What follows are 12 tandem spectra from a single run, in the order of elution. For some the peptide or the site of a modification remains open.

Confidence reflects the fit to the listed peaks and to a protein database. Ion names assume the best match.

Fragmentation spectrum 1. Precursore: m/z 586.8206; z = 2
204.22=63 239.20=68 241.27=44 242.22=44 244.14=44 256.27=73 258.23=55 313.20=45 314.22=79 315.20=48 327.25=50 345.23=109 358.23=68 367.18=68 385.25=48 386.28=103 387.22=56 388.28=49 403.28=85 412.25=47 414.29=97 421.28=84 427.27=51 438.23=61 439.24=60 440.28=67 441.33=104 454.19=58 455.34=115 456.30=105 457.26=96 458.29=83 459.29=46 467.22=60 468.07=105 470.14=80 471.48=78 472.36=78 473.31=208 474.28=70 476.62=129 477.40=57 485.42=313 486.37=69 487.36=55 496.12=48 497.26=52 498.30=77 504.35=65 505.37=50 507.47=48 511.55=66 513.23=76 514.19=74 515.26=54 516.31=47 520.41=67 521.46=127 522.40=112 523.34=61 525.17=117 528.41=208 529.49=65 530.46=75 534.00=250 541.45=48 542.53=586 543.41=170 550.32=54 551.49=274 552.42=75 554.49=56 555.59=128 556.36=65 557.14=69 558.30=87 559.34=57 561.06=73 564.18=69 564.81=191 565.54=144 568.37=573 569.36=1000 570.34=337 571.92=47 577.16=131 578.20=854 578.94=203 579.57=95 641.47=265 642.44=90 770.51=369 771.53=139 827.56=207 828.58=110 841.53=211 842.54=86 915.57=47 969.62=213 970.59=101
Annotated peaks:
  204.22 y2
  241.27 b2-NH3
  258.23 b2
  314.22 y3-H2O
  358.23 a3
  385.25 y4-H2O
  386.28 b3
  403.28 y4
  440.28 b4-NH3
  485.42 b9(2+)
  528.41 b5
  529.49 b5+i
  542.53 b10(2+)
  578.20 precursor-H2O(2+)
  641.47 b6
  642.44 b6+i
  770.51 b7
  771.53 b7+i
  841.53 b8
  842.54 b8+i
  915.57 y9
  969.62 b9
  970.59 b9+i
Proposed sequence: TRKAALEAQNA
Confidence: confident
Runners-up: none close
Calculated monoisotopic mass: 1171.6309 Da
Intensity explained: 33%
Bonds covered: 8 of 10

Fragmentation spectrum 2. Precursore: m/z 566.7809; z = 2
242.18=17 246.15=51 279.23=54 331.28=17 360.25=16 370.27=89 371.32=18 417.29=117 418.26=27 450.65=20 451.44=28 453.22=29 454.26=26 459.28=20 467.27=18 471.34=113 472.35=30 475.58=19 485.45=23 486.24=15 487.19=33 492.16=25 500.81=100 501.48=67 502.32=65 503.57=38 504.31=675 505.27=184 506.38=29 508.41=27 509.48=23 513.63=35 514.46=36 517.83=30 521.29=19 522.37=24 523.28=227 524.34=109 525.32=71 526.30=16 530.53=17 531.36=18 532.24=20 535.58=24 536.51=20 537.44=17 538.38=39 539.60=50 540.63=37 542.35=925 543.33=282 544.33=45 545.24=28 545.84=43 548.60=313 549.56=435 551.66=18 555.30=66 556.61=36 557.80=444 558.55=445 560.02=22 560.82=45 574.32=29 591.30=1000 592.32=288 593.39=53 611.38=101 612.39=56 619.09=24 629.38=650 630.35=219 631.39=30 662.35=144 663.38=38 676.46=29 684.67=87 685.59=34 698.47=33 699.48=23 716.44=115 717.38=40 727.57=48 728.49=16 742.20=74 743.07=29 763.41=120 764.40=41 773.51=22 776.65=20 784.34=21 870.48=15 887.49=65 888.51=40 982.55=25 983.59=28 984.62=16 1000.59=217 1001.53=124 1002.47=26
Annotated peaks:
  246.15 y2
  360.25 y3
  370.27 b3
  371.32 b3+i
  417.29 y4
  418.26 y4+i
  453.22 b4-H2O
  471.34 b4
  472.35 b4+i
  504.31 y5
  505.27 y5+i
  542.35 b5
  543.33 b5+i
  557.80 precursor-H2O(2+)
  574.32 y6-NH3
  591.30 y6
  592.32 y6+i
  611.38 b6-H2O
  629.38 b6
  630.35 b6+i
  662.35 y7
  663.38 y7+i
  698.47 b7-H2O
  716.44 b7
  717.38 b7+i
  763.41 y8
  764.40 y8+i
  773.51 b8
  887.49 b9
  888.51 b9+i
  982.55 b10-H2O
  983.59 b10-NH3
  984.62 b10-NH3+i
  1000.59 b10
Proposed sequence: LQQTASSGNLN
Confidence: confident
Runners-up: none close
Calculated monoisotopic mass: 1131.5520 Da
Intensity explained: 63%
Bonds covered: 8 of 10

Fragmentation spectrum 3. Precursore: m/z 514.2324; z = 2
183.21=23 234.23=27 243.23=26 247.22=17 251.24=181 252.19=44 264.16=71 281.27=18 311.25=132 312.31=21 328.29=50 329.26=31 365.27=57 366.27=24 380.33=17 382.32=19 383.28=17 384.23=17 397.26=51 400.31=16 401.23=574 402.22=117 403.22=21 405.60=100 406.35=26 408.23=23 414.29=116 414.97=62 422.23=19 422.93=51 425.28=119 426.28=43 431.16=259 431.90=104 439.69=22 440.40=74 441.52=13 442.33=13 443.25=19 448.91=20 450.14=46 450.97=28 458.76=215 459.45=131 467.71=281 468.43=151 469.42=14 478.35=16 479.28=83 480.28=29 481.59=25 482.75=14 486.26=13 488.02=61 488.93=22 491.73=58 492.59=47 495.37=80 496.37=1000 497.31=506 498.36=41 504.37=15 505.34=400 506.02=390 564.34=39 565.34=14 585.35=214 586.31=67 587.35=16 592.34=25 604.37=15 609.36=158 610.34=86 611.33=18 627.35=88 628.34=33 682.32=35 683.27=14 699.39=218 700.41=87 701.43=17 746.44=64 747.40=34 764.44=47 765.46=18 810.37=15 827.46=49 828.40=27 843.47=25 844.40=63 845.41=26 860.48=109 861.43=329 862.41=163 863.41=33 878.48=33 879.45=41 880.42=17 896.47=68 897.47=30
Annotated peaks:
  183.21 b2-H2O
  264.16 y2
  311.25 b3-H2O
  401.23 y3
  402.22 y3+i
  414.29 y7(2+)
  425.28 b4-H2O
  505.34 precursor-H2O(2+)
  585.35 y5
  586.31 y5+i
  609.36 b6-H2O
  627.35 b6
  628.34 b6+i
  682.32 y6-NH3
  683.27 y6-NH3+i
  699.39 y6
  700.41 y6+i
  746.44 b7-H2O
  764.44 b7
  765.46 b7+i
  827.46 y7
  828.40 y7+i
  860.48 b8-H2O
  861.43 b8-NH3
  862.41 b8-NH3+i
  878.48 b8
Proposed sequence: EAQNALHNM
Confidence: confident
Runners-up: none close
Calculated monoisotopic mass: 1026.4553 Da
Intensity explained: 38%
Bonds covered: 6 of 8

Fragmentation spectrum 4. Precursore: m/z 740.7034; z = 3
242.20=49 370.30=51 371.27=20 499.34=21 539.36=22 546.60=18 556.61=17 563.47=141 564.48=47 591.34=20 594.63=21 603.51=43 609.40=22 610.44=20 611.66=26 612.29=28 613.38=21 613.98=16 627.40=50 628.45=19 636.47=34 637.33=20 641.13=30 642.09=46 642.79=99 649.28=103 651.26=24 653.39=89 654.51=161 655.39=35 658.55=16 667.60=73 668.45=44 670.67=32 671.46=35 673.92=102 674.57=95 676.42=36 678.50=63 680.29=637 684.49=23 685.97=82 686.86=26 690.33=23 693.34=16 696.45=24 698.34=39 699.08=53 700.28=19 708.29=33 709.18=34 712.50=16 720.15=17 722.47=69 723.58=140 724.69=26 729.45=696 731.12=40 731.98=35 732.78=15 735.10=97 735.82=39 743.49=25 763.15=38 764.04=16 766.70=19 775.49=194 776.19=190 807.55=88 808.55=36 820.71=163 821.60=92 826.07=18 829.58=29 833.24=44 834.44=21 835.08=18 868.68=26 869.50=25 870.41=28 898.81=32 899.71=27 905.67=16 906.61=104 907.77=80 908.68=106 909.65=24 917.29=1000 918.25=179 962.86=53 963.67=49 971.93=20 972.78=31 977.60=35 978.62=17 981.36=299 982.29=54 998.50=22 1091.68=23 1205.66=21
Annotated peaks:
  242.20 b2-H2O
  370.30 b3-H2O
  539.36 b5-NH3
  563.47 y4
  564.48 y4+i
  603.51 y10(2+)
  649.28 b12-H2O(2+) or b12-NH3(2+)
  653.39 b6-H2O
  654.51 y17(3+) or b6-NH3
  667.60 y11(2+)
  671.46 b6
  678.50 y5
  685.97 b18(3+)
  735.10 precursor-H2O(3+)
  775.49 y13(2+)
  807.55 y6
  808.55 y6+i
  820.71 b15-H2O(2+)
  829.58 b15(2+)
  833.24 y14(2+)
  868.68 y15(2+)
  906.61 y7
  917.29 y16(2+)
  977.60 y8
  978.62 y8+i
  981.36 y17(2+)
  1091.68 y9
  1205.66 y10
Proposed sequence: QMKPADSEKNNAVEDRKLF
Confidence: confident
Runners-up: none close
Calculated monoisotopic mass: 2219.1005 Da
Intensity explained: 43%
Bonds covered: 14 of 18

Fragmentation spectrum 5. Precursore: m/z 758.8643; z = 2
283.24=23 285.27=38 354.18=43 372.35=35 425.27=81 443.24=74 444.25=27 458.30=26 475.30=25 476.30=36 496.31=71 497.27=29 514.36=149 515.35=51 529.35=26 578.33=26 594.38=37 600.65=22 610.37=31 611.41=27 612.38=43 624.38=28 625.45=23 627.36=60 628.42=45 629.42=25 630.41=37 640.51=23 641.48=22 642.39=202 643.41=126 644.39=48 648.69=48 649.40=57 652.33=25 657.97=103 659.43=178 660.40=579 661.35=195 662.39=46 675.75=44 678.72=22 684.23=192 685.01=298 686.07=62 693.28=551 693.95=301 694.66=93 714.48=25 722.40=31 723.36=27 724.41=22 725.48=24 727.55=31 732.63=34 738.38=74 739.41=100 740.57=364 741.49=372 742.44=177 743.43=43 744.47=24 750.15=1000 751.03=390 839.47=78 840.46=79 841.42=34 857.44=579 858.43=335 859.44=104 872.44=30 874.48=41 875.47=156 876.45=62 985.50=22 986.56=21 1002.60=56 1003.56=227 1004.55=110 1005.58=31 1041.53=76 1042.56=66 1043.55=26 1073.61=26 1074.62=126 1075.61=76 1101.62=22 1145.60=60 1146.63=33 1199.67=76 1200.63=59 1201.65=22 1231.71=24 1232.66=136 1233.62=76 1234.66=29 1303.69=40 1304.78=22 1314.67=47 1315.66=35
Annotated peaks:
  285.27 b4
  354.18 b5-H2O
  372.35 b5
  425.27 b6-H2O
  443.24 b6
  444.25 b6+i
  458.30 y5-H2O
  476.30 y5
  496.31 b7-H2O
  497.27 b7-H2O+i
  514.36 b7
  515.35 b7+i
  624.38 b8-H2O
  642.39 b8
  660.40 y7
  661.35 y7+i
  738.38 b9-H2O
  739.41 b9-NH3
  750.15 precursor-H2O(2+)
  839.47 b10-H2O
  840.46 b10-NH3
  841.42 b10-NH3+i
  857.44 b10
  858.43 b10+i
  875.47 y9
  876.45 y9+i
  985.50 y10-H2O
  1003.56 y10
  1004.55 y10+i
  1041.53 b12
  1074.62 y11
  1075.61 y11+i
  1145.60 y12
  1146.63 y12+i
  1199.67 b14
  1200.63 b14+i
  1232.66 y13
  1233.62 y13+i
  1303.69 y14
  1304.78 y14+i
  1314.67 b15
  1315.66 b15+i
Proposed sequence: AAAASAAQNTPSGTN(+0.98)AL
Confidence: probable
Runners-up: none close
Calculated monoisotopic mass: 1515.7165 Da
Intensity explained: 53%
Bonds covered: 10 of 16

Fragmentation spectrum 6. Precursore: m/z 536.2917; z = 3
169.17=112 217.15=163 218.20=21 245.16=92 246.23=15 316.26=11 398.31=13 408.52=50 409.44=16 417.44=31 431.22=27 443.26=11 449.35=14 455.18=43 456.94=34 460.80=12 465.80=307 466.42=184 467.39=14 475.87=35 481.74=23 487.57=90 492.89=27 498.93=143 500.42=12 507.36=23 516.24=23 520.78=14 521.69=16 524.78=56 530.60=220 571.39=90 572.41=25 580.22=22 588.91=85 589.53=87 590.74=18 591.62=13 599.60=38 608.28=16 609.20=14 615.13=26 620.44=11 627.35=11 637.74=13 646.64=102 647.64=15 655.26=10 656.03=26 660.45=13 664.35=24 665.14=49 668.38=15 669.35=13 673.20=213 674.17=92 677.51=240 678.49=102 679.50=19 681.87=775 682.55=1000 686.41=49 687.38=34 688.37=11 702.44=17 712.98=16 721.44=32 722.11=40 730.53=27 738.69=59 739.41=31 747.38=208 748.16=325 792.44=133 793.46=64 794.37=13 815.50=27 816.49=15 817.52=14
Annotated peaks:
  217.15 a2
  245.16 b2
  408.52 b7(2+)
  431.22 b4
  465.80 b8(2+)
  498.93 y13(3+)
  507.36 y4
  524.78 y9(2+)
  530.60 precursor-H2O(3+)
  588.91 y10(2+)
  615.13 b11(2+)
  646.64 y11(2+)
  664.35 b12(2+)
  677.51 y6
  678.49 y6+i
  681.87 y12(2+)
  721.44 b13(2+)
  747.38 y13(2+)
  792.44 y7
  793.46 y7+i
  815.50 b7
  816.49 b7+i
Proposed sequence: IMADKQKN(+0.98)GIKVNF
Confidence: confident
Runners-up: none close
Calculated monoisotopic mass: 1605.8549 Da
Intensity explained: 47%
Bonds covered: 11 of 13

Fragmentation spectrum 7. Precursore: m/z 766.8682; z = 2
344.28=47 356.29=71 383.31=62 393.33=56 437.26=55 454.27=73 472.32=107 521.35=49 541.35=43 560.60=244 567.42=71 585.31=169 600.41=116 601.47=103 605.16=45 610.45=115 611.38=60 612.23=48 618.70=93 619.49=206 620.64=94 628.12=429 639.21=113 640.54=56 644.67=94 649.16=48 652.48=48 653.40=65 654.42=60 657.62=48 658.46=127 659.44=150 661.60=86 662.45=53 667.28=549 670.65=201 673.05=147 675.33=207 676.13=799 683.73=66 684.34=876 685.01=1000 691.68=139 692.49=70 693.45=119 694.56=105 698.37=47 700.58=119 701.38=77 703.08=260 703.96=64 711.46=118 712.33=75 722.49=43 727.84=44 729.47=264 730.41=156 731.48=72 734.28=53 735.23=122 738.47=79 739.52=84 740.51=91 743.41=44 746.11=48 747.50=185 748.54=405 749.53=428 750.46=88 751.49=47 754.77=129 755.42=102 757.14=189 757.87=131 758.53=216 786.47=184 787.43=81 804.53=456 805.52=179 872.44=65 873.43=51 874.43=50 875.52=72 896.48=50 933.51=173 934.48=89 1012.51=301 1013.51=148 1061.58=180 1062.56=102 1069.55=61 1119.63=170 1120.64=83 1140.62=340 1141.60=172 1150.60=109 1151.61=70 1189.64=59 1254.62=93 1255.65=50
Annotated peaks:
  344.28 b5
  393.33 y3
  454.27 b6-H2O
  472.32 b6
  521.35 y5
  600.41 b7
  628.12 b14(2+)
  667.28 y13(2+)
  684.34 b15(2+)
  703.08 y14(2+)
  711.46 b8-H2O
  729.47 b8
  738.47 y15(2+)
  747.50 y7
  757.87 precursor-H2O(2+)
  786.47 b9
  804.53 y8
  805.52 y8+i
  933.51 y9
  934.48 y9+i
  1012.51 b11
  1013.51 b11+i
  1061.58 y10
  1062.56 y10+i
  1069.55 b12
  1140.62 b13
  1141.60 b13+i
  1189.64 y11
  1254.62 b14
  1255.65 b14+i
Proposed sequence: GAAGSQKEGPEGANLF
Confidence: confident
Runners-up: none close
Calculated monoisotopic mass: 1531.7267 Da
Intensity explained: 40%
Bonds covered: 13 of 15

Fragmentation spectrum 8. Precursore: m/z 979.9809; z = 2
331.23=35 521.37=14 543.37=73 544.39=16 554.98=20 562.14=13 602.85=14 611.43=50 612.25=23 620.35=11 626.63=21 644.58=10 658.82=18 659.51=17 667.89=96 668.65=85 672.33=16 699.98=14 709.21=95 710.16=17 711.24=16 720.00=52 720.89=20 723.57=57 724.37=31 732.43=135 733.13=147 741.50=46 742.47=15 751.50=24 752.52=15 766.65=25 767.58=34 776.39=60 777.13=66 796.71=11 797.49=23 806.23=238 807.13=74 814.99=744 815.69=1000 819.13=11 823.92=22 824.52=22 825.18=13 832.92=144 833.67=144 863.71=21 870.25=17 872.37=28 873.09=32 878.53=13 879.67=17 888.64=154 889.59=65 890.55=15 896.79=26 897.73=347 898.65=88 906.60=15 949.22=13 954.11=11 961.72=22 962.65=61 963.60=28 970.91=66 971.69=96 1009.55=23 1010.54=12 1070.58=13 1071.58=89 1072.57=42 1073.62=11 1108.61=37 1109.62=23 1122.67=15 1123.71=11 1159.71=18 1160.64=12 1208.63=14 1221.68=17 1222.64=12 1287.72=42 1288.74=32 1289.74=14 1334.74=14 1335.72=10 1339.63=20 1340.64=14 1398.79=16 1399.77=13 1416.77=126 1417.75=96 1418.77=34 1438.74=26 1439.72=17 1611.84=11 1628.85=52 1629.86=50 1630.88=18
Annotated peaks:
  331.23 b3
  543.37 b5
  544.39 b5+i
  709.21 y11(2+)
  751.50 y6
  752.52 y6+i
  766.65 y12(2+)
  806.23 y13-H2O(2+)
  814.99 y13(2+)
  832.92 b14(2+)
  888.64 y7
  889.59 y7+i
  897.73 b15(2+)
  1071.58 b9
  1072.57 b9+i
  1287.72 y10
  1288.74 y10+i
  1416.77 y11
  1417.75 y11+i
  1438.74 b12
  1439.72 b12+i
  1628.85 y13
  1629.86 y13+i
Proposed sequence: SKDPN(+0.98)EKRDHMVLLEF
Confidence: confident
Runners-up: none close
Calculated monoisotopic mass: 1957.9568 Da
Intensity explained: 43%
Bonds covered: 9 of 15

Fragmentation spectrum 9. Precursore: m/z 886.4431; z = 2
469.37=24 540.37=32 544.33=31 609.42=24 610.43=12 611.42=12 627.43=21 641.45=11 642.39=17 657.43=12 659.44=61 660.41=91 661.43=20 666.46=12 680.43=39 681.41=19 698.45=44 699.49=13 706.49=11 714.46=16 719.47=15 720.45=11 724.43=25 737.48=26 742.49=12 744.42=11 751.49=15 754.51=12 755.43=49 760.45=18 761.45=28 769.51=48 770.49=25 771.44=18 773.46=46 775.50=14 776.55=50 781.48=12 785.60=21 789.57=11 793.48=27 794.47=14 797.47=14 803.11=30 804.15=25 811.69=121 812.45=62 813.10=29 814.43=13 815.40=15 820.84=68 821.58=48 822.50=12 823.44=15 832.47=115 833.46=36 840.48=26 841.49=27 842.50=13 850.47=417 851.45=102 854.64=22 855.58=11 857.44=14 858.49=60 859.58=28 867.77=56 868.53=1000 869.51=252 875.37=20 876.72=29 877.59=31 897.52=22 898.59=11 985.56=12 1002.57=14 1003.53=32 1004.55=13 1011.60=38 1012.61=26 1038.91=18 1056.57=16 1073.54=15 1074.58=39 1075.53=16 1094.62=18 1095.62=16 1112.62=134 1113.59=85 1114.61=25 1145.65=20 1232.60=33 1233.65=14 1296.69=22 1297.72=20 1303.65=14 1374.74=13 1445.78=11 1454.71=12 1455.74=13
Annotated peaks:
  469.37 b6
  540.37 b7
  609.42 b8-H2O
  610.43 b8-H2O+i
  627.43 b8
  660.41 y7
  661.43 y7+i
  680.43 b9-H2O
  681.41 b9-H2O+i
  698.45 b9
  699.49 b9+i
  761.45 y8
  769.51 b10
  770.49 b10+i
  858.49 y9-NH3
  859.58 y9-NH3+i
  875.37 y9
  877.59 precursor-H2O(2+)
  897.52 b11
  898.59 b11+i
  1003.53 y10
  1004.55 y10+i
  1011.60 b12
  1012.61 b12+i
  1074.58 y11
  1075.53 y11+i
  1112.62 b13
  1113.59 b13+i
  1232.60 y13
  1233.65 y13+i
  1296.69 b15
  1297.72 b15+i
Proposed sequence: AALAAAASAAQNTPSGTN(+0.98)AL
Confidence: likely
Runners-up: AALAAAASAAQN(+0.98)TPSGTNAL (unlikely)
Same sequence; the site is what is uncertain.

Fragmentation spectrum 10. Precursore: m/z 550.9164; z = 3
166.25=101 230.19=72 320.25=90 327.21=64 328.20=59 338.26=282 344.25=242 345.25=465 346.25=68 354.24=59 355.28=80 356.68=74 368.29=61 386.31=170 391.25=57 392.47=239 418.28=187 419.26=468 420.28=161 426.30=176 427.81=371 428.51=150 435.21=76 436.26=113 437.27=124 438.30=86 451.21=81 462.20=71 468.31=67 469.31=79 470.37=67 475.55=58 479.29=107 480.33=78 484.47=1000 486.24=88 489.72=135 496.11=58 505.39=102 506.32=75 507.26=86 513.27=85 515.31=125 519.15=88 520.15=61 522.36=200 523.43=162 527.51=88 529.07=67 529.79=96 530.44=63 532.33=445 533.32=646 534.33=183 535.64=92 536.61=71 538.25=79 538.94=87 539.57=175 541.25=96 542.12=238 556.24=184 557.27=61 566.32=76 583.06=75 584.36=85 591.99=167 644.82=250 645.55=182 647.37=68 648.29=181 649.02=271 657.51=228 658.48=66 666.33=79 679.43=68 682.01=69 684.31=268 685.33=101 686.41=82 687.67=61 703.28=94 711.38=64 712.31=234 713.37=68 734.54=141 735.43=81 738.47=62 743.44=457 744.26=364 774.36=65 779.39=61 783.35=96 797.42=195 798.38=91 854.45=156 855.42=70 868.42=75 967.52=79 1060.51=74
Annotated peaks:
  166.25 y1
  230.19 b2
  327.21 b3
  338.26 y3
  392.47 b8(2+)
  426.30 b4
  427.81 b9(2+)
  451.21 y4-H2O
  469.31 y4
  484.47 b10(2+)
  513.27 b5
  538.25 y5-H2O
  556.24 y5
  557.27 y5+i
  566.32 b6-H2O
  584.36 b6
  591.99 b12(2+)
  657.51 b13(2+)
  666.33 y6-H2O
  684.31 y6
  685.33 y6+i
  712.31 b7
  713.37 b7+i
  734.54 b15-H2O(2+)
  743.44 b15(2+)
  779.39 y7-H2O
  783.35 b8
  797.42 y7
  798.38 y7+i
  854.45 b9
  855.42 b9+i
  868.42 y8
  967.52 b10
Proposed sequence: DNPVSAQAAIQSMN(+0.98)GF
Confidence: probable
Runners-up: none close
Calculated monoisotopic mass: 1649.7355 Da
Intensity explained: 39%
Bonds covered: 13 of 15

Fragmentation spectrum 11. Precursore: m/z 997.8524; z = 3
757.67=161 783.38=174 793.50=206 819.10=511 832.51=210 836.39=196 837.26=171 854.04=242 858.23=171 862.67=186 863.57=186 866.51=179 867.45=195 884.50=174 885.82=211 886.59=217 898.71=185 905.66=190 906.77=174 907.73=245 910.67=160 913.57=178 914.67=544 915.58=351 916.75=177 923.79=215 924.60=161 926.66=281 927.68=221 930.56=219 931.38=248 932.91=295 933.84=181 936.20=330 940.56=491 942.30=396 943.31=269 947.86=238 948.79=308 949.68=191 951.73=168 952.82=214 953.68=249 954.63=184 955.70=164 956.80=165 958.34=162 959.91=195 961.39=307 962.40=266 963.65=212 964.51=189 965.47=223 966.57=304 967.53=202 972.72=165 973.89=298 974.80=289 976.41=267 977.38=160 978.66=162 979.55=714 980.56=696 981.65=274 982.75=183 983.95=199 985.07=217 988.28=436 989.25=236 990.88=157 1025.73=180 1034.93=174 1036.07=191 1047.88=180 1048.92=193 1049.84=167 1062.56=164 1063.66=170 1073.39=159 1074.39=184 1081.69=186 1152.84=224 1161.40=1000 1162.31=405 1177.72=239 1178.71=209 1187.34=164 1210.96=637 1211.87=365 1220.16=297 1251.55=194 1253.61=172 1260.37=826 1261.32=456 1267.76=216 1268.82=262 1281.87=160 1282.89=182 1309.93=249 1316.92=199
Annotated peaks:
  926.66 y8
  940.56 y25(3+)
  1025.73 y9
  1161.40 y20(2+)
  1210.96 y21(2+)
  1260.37 y22(2+)
  1267.76 b12
  1268.82 y11
  1309.93 y23(2+)
Proposed sequence: TAAEVVVPRDQTPDENDQVIVKIIGHF with an M+1 precursor
Confidence: unlikely
Runners-up: TAAEVVVPRDQTPDEN(+0.98)DQVIVKIIGHF (unlikely)
The 1 Da shift has two readings: isotope or deamidation.

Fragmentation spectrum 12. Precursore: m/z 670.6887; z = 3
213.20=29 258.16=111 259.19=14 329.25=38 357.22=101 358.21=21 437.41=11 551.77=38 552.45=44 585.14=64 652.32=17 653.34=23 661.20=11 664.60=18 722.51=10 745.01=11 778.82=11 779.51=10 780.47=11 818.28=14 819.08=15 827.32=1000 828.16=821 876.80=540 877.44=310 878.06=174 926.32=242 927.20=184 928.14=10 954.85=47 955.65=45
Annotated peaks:
  258.16 b3
  329.25 a4
  357.22 b4
  358.21 b4+i
  551.77 y10(2+)
  827.32 y15(2+)
  876.80 y16(2+)
  926.32 y17(2+)
  954.85 y18(2+)
Proposed sequence: TGVVPILVELDGDVN(+0.98)GHKF
Confidence: likely
Runners-up: none close

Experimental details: The specimen is from Homo sapiens. The study asks how phosphorylation controls the stability of the RNA-binding protein CELF1 during epithelial-to-mesenchymal transition of breast epithelial cells. GFP-tagged CELF1 was expressed in MCF-10A cells treated with TGF-beta and the proteasome inhibitor MG-132, pulled down with GFP-trap, gel-purified and digested separately with trypsin or chymotrypsin to map post-translational modification sites. Conditions of this sample: strain: MCF-10A; material: cells, GFP-CELF1 immunoprecipitate gel band; genotype: overexpression of GFP-tagged wild-type CELF1; extract: chymotrypsin digest. Digested with chymotrypsin. Acquisition details: instrument Orbitrap Fusion Lumos, fragmentation CID. Fragment masses are of low resolution, good to about 0.5 m/z.